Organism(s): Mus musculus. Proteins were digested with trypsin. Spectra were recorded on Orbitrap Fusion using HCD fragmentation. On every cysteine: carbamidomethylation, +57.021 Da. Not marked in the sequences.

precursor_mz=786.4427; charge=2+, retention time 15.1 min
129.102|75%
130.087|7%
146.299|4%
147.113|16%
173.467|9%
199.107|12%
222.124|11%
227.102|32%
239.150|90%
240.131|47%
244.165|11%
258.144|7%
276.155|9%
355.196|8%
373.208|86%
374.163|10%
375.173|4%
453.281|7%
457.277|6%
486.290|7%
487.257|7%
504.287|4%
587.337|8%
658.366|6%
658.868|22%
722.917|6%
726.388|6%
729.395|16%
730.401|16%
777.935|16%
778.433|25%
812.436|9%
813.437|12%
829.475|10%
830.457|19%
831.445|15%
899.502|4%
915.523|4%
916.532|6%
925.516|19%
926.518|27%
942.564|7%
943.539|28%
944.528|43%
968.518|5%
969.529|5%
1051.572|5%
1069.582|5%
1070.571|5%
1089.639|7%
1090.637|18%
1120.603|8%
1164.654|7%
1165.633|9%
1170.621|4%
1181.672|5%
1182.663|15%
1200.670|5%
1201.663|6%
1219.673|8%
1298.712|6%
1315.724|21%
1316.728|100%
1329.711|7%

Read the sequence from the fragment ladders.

The precursor's neutral mass is 1570.871 Da, given m/z 786.4427 and charge 2+.

y ions, from the C-terminus, starting at water plus a proton (19.018):
y1 147.113: +128.095 = K
y2 276.155: +129.042 = E
y3 373.208: +97.053 = P
y4 486.290: +113.082 = L/I
y5 587.337: +101.047 = T
y? 829.475: +242.138 = a gap, perhaps E + L/I, or K + N
y? 942.564: +113.089 = L/I
y? 1089.639: +147.075 = F
y? 1315.724: +226.085 = a gap, perhaps E + P
The whole peptide (MH+) lies 256.15 above the last y ion, matching a gap, perhaps K + Q

Partial sequence: <256.15><226.085>FL<242.138>TLPEK. Leu and Ile weigh the same, so both are written L.

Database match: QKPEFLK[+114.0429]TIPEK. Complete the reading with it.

256.15: QK, 256.154 by calculation
226.085: PE, 226.095 by calculation
242.138: K[+114.0429], 242.138 by calculation
Whole peptide: calculated 1570.872 Da, measured 1570.871.

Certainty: 99%
Peak identities: 129.102 y1-H2O, 130.087 y1-NH3, 147.113 y1, 239.150 b2-H2O, 240.131 b2-NH3, 258.144 y2-H2O, 276.155 y2, 355.196 y3-H2O, 373.208 y3, 457.277 internal LK[+114.0429]T, 486.290 y4, 487.257 internal PEFL, 587.337 y5, 658.366 y10(2+), 726.388 b6-NH3, 729.395 internal PEFLK[+114.0429], 777.935 precursor-NH3(2+), 778.433 precursor-NH3(2+) iso1, 829.475 y6, 942.564 y7, 968.518 b7-NH3, 969.529 b7-NH3 iso1, 1089.639 y8, 1181.672 b9-H2O, 1200.670 y9-H2O, 1201.663 y9-H2O iso1, 1315.724 y10